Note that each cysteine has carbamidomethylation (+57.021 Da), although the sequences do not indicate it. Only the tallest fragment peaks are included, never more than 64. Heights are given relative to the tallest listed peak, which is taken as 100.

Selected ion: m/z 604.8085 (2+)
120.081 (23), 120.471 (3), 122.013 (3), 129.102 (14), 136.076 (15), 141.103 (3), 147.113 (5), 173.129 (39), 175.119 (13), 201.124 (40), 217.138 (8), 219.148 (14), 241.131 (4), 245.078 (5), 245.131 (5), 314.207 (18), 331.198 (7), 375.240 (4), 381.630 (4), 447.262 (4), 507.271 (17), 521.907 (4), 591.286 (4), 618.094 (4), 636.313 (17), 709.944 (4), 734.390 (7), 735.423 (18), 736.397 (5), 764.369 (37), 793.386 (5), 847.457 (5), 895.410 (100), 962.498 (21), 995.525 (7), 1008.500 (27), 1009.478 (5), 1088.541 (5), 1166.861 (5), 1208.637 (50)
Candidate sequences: {"SLIMQEFANR": 0.99}
Mods: none
Molecular formula: C52H85N15O16S
Monoisotopic mass: 1207.6019 Da
Explained intensity: 59%
Measured neutral mass: 1207.602 Da
Residues the ladder does not order: S1-L2, F7-N9
Matched peaks:
175.119  y1
507.271  y4
636.313  y5
764.369  y6
895.410  y7
1008.500  y8
201.124  b2
314.207  b3
173.129  a2
217.138  IM-CO internal
245.131  IM internal
120.081  immonium F

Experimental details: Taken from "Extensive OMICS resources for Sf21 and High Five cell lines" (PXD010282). Species in the dataset: Spodoptera frugiperda and Trichoplusia ni. Recorded for this sample: strain: High Five; material: cells; extract: tryptic peptides, high pH reversed-phase prefractionated; method: MaxQuant Andromeda peak list, HCD FTMS. Digestion enzyme: trypsin. Note that fragments of known charge are reported as if singly charged.